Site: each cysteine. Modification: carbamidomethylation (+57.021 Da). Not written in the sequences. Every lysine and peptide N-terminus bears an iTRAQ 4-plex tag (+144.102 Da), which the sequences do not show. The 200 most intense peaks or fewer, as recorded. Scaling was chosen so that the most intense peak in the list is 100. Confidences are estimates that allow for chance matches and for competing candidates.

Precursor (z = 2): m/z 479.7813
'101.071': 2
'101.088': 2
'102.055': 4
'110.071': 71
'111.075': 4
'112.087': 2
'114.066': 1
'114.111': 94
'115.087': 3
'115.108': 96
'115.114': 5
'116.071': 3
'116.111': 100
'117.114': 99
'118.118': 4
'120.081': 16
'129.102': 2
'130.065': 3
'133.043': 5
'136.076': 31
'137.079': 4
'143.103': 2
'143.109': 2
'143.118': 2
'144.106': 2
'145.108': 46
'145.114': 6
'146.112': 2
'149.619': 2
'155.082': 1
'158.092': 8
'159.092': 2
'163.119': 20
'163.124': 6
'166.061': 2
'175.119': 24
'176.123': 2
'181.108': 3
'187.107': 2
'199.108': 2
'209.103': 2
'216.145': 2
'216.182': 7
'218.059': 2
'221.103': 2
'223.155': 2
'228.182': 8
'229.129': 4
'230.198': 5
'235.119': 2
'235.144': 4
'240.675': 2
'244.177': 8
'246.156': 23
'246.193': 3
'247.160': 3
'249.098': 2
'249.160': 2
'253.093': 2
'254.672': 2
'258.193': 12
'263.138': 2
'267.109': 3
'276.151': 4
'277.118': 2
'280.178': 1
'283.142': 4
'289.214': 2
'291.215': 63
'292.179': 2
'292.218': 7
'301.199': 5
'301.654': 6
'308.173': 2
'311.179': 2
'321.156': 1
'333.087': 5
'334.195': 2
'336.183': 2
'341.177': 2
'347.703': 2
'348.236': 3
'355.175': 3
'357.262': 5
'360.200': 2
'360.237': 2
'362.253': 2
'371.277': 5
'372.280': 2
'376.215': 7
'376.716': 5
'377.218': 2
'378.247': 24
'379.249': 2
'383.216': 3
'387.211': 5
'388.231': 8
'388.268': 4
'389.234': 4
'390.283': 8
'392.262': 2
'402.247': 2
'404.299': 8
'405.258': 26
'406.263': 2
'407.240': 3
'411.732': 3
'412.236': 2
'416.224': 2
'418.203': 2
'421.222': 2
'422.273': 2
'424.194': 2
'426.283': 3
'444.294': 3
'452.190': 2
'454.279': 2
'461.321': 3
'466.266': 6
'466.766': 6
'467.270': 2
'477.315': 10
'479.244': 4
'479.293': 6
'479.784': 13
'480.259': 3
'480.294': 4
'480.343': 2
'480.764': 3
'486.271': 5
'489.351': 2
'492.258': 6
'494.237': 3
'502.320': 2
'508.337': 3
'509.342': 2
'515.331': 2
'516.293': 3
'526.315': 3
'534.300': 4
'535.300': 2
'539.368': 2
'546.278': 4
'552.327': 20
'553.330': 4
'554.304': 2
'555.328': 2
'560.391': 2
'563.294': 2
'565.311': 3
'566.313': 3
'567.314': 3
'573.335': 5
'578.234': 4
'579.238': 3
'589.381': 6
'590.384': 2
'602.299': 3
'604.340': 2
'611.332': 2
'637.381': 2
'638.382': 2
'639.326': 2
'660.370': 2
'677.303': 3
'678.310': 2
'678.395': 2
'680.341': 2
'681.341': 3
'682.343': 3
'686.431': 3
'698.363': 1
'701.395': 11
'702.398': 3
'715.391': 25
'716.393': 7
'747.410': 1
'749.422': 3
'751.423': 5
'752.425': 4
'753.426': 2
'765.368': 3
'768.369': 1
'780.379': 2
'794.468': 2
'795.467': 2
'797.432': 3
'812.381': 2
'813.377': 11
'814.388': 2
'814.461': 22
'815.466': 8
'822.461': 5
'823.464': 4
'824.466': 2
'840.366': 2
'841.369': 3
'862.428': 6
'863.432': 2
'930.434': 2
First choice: TNPPGGK 0.45; something else 0.55
Observed mass: 957.548 Da
Matched peaks:
m/z 114.111: tag reporter
m/z 115.108: tag reporter
m/z 115.114: tag reporter
m/z 116.111: tag reporter
m/z 117.114: tag reporter
m/z 118.118: tag reporter iso1
m/z 145.108: intact tag
m/z 146.112: intact tag iso1
m/z 246.156: b_1
m/z 247.160: b_1 iso1
m/z 291.215: y_1
m/z 292.218: y_1 iso1
m/z 348.236: y_2
m/z 360.200: b_2
m/z 388.231: y_3-NH3
m/z 389.234: y_3-NH3 iso1
m/z 405.258: y_3
m/z 406.263: y_3 iso1
m/z 479.784: prec 2+
m/z 554.304: b_4
m/z 611.332: b_5

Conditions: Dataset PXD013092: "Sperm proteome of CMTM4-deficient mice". Sample organism: Mus musculus. Digestion: trypsin. The mass spectrometer was Q Exactive.